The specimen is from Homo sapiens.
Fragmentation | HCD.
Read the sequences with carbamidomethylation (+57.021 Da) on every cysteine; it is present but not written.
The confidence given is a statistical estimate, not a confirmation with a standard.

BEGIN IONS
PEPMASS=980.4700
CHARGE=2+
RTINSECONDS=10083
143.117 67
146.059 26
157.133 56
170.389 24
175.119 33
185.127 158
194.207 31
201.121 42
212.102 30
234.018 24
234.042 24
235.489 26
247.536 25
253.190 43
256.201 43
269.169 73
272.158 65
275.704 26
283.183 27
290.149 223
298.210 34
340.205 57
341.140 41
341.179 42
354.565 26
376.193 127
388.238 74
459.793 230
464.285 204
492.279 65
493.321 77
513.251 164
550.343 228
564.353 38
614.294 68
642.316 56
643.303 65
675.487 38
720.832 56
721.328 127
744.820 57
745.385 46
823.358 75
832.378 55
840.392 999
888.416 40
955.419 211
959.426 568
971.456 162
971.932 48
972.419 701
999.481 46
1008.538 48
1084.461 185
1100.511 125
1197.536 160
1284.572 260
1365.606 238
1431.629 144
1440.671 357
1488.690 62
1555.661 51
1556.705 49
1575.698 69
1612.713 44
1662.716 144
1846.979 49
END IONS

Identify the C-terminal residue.
Arginine, written R.

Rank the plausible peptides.
ALLSSGFSLEDPQ(+0.98)THSNR
Assignment confidence: confident, 99%
Lower-ranked matches: n/a

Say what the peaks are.
mz,ion
157.13,a2
175.12,y1
185.13,b2
201.12,internal LS
298.21,b3
376.19,y3
513.25,y4
614.29,y5
745.39,b8-H2O
823.36,y7-NH3
840.39,y7
888.42,y16²⁺
955.42,y8
971.46,parent-H2O²⁺
1084.46,y9
1197.54,y10
1284.57,y11
1431.63,y12
1488.69,y13
1575.70,y14
1662.72,y15

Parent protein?
Heat shock protein HSP 90-beta (HSP90AB1, P08238), residues 662 to 679.

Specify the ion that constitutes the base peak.
m/z 840.392 is labelled y7, which refers to the last 7 residues (PQTHSNR), charge 1+.

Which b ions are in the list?
b2 and b3.

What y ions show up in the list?
y1, y3, y4, y5, y7, y8, y9, y10, y11, y12, y13, y14, y15 and y16.